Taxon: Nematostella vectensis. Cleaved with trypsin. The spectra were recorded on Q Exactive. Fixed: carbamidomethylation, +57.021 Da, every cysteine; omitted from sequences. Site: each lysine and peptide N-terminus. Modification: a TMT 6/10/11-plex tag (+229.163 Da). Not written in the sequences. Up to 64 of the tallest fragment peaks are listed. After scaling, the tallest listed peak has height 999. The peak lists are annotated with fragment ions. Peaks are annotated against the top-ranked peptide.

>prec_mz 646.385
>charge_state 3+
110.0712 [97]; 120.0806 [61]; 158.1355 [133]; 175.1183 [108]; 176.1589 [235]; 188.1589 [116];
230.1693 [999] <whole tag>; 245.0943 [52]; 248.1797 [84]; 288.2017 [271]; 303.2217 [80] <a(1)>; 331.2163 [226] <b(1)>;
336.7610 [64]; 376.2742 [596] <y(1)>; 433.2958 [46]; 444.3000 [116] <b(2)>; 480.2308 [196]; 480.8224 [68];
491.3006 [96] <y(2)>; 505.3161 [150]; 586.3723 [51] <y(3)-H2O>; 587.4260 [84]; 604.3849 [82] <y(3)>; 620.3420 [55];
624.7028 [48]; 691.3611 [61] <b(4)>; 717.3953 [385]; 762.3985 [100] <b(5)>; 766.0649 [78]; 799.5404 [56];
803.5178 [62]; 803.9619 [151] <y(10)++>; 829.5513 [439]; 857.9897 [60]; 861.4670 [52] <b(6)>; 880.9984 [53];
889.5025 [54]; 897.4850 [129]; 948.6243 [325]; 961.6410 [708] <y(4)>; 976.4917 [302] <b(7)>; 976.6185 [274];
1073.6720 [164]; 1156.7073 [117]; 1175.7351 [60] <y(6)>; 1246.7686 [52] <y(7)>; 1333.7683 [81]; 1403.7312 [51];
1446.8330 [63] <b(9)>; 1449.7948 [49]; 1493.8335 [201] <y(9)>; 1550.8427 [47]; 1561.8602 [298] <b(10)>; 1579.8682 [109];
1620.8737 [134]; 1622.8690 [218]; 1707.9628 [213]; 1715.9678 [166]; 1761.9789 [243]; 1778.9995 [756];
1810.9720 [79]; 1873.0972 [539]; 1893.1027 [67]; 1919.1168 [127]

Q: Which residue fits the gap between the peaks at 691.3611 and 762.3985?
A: A residue mass of 71.0371, that of alanine (A), matches the observed gap of 71.0374.

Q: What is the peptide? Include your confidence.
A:
1. TICSAVDKLDK (almost certain)

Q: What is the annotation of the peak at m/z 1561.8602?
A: Peak m/z 1561.8602 -> b(10): the first 10 residues (TICSAVDKLD), charge 1+.

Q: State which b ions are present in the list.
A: b1, b2, b4, b5, b6, b7, b9 and b10.

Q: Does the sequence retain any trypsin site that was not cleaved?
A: 1 missed: after K8.

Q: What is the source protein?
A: histidine--tRNA ligase (NEMVEDRAFT_v1g185216, A7S3F9), residues 243 to 253.